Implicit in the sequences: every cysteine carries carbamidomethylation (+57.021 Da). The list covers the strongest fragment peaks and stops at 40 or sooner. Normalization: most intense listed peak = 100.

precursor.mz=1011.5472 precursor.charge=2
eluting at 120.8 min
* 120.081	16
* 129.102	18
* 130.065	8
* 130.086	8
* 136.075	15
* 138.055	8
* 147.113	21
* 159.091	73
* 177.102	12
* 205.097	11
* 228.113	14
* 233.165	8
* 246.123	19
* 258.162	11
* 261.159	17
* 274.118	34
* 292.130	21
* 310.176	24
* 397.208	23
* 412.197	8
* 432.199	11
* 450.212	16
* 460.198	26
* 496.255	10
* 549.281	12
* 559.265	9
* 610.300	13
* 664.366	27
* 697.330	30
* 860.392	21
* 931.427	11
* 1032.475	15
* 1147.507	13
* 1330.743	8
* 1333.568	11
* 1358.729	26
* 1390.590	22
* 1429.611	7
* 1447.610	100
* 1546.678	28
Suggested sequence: FLVFPRPVCLEPGISYK [good, 90%]
Formula: C97H148N22O23S
Calculated monoisotopic mass: 2021.0808 Da
Mass error: -0.5 ppm
Bond coverage: 5 of 16
Species: Mus musculus
Fragment ions:
| m/z | ion |
|---|---|
| 120.081 | imm. F |
| 129.102 | y1-H2O |
| 130.086 | y1-NH3 |
| 136.075 | imm. Y |
| 147.113 | y1 |
| 233.165 | a2 |
| 261.159 | b2 |
| 310.176 | y2 |
| 397.208 | y3 |
| 664.366 | y6 |
| 1358.729 | b11 |
Looks chimeric with: GFSWVGGGEDTAYSNWYK, charge 2, m/z 1012.44; its peaks: b2 205.097, b3 292.130, y3 496.255, y4 610.300, y5 697.330, y6 860.392, y7 931.427, y8 1032.475, y9 1147.507, y11 1333.568, y12 1390.590, y13 1447.610, y14 1546.678

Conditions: The sample derives from Mus musculus. The sample: genotype: wild type; material: lung; extract: integral membrane fraction (carbonate-extracted); time: adult. Proteolytic enzyme: trypsin.